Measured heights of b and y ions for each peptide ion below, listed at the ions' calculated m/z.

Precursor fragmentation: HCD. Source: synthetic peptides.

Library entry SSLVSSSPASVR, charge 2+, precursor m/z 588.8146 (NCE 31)
175.071 5 b2
175.119 3 y1
274.187 1 y2
288.155 23 b3
308.674 1 y6 2+
361.219 1 y3
387.224 6 b4
432.257 1 y4
445.241 1 y9 2+
474.256 2 b5
529.309 17 y5
561.288 1 b6
616.341 13 y6
648.320 1 b7
703.373 26 y7
790.405 100 y8
889.474 33 y9
1002.558 3 y10

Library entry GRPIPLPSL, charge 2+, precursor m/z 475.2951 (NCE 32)
132.102 6 y1
214.130 6 b2
219.134 11 y2
261.163 18 b5 2+
311.183 1 b3
316.187 51 y3
317.705 2 b6 2+
366.232 3 b7 2+
409.748 1 b8 2+
424.267 22 b4
429.271 1 y4
521.319 8 b5
526.324 1 y5
634.404 100 b6
818.488 6 b8

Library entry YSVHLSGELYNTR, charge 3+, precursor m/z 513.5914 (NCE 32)
175.119 7 y1
244.119 1 b4 2+
251.103 3 b2
276.167 12 y2
277.140 7 y4 2+
300.661 1 b5 2+
333.682 3 y5 2+
344.177 1 b6 2+
372.687 1 b7 2+
390.210 64 y3
437.209 4 b8 2+
487.230 6 b4
493.751 1 b9 2+
553.273 100 y4
595.302 9 y10 2+
600.314 8 b5
632.304 1 b11 2+
644.836 2 y11 2+
666.357 27 y5
687.346 4 b6
688.352 7 y12 2+
744.367 6 b7
795.400 2 y6
852.421 6 y7
873.410 40 b8
939.453 12 y8
986.494 13 b9
1052.537 6 y9
1149.557 1 b10
1189.596 1 y10

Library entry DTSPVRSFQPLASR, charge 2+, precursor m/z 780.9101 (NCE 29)
175.119 8 y1
262.151 1 y2
509.751 1 b9 2+
543.325 5 y5
558.278 1 b10 2+
629.357 3 y11 2+
656.336 2 b6
671.383 1 y6
672.873 3 y12 2+
723.397 100 y13 2+
818.452 1 y7
890.437 1 b8
905.484 6 y8
1018.495 6 b9
1228.632 1 b11
1386.701 1 b13

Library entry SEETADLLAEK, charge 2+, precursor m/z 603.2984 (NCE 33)
147.113 11 y1
217.082 100 b2
276.155 11 y2
346.124 14 b3
347.193 37 y3
380.216 1 y7 2+
430.740 1 y8 2+
447.172 4 b4
460.277 24 y4
518.209 1 b5
573.361 21 y5
633.236 1 b6
688.388 27 y6
746.320 1 b7
759.425 34 y7
860.472 46 y8
989.515 54 y9
1118.558 1 y10

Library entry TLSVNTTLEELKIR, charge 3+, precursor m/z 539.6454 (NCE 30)
175.119 12 y1
215.139 31 b2
288.203 3 y2
302.171 4 b3
416.298 6 y3
501.303 4 y8 2+
529.382 4 y4
551.827 6 y9 2+
608.848 37 y10 2+
658.383 14 y11 2+
701.899 100 y12 2+
787.467 15 y6
900.551 15 y7
1001.599 10 y8
1102.647 6 y9
1216.690 7 y10

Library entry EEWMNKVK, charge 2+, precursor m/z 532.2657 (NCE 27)
147.113 43 y1
246.181 16 y2
259.092 41 b2
310.183 1 y5 2+
374.276 13 y3
403.223 63 y6 2+
445.172 11 b3
467.744 22 y7 2+
488.319 44 y4
576.212 2 b4
619.360 67 y5
690.255 1 b5
805.439 100 y6
818.350 5 b6
917.419 18 b7
934.482 4 y7

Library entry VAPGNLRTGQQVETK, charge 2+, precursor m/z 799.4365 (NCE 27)
147.113 2 y1
171.113 2 b2
248.160 10 y2
377.203 4 y3
476.271 3 y4
561.804 1 b11 2+
604.330 1 y5
611.339 1 b12 2+
675.860 2 b13 2+
708.415 2 b7
714.384 100 y13 2+
726.384 2 b14 2+
749.902 14 y14 2+
890.458 1 y8
994.543 2 b10
1046.559 1 y9
1122.601 2 b11
1221.670 6 b12
1350.712 10 b13
1427.760 6 y13
1451.760 2 b14

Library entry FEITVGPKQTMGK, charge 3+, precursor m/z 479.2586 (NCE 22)
147.113 1 y1
204.134 1 y2
277.118 21 b2
390.202 1 b3
395.218 1 y7 2+
423.729 2 y8 2+
436.222 1 y4
523.787 15 y10 2+
564.281 1 y5
580.329 100 y11 2+
644.850 30 y12 2+
789.429 1 y7
846.450 1 y8
945.519 1 y9
1046.566 1 y10

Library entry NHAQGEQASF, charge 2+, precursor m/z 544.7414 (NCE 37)
166.086 100 y1
252.109 60 b2
253.118 70 y2
254.617 2 b5 2+
319.138 17 b6 2+
323.146 47 b3
324.155 6 y3
383.167 6 b7 2+
418.686 4 b8 2+
451.205 43 b4
452.214 8 y4
508.226 26 b5
637.269 80 b6
638.278 18 y6
765.327 67 b7
766.337 17 y7
836.365 26 b8
837.374 9 y8
923.397 3 b9

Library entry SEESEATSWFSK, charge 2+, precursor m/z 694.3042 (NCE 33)
147.113 8 y1
217.082 100 b2
234.145 26 y2
346.124 21 b3
381.213 36 y3
433.157 5 b4
562.199 2 b5
567.293 21 y4
633.236 1 b6
654.325 30 y5
755.372 35 y6
826.409 46 y7
955.452 18 y8
1042.484 40 y9
1171.527 26 y10